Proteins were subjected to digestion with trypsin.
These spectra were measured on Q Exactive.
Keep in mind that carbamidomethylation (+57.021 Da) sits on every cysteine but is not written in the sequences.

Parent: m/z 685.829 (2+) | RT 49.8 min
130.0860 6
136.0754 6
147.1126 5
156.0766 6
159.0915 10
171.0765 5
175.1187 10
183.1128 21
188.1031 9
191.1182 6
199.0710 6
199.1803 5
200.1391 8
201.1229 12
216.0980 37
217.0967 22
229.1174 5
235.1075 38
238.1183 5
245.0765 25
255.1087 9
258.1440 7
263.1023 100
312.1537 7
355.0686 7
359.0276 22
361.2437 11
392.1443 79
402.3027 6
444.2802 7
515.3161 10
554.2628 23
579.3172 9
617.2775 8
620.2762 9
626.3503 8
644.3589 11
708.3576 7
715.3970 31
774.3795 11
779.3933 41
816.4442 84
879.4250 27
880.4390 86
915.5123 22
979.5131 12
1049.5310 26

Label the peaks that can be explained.
263.1023: b2, 880.4390: y8, 816.4442: y8-64, 392.1443: b3, 779.3933: y7, 235.1075: a2, 715.3970: y7-64, 245.0765: internal DE, 915.5123: y9-64, 183.1128: internal VT-18, 201.1229: internal VT, 979.5131: y9, 361.2437: y3, 644.3589: y6-64, 515.3161: y5-64, 579.3172: y5, 708.3576: y6, 444.2802: y4-64, 130.0860: y1-17, 229.1174: internal EV, 147.1126: y1

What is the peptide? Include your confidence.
{"FDEVTAEAM(ox)TLK": "99%"}

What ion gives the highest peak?
The ion observed at m/z 263.1023 is b2. It represents the first 2 residues (FD), charge 1+.

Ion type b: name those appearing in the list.
b2 and b3.

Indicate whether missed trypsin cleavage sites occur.
Count: 0.

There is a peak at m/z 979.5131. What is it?
m/z 979.5131 is y9: the last 9 residues (VTAEAMTLK), charge 1+.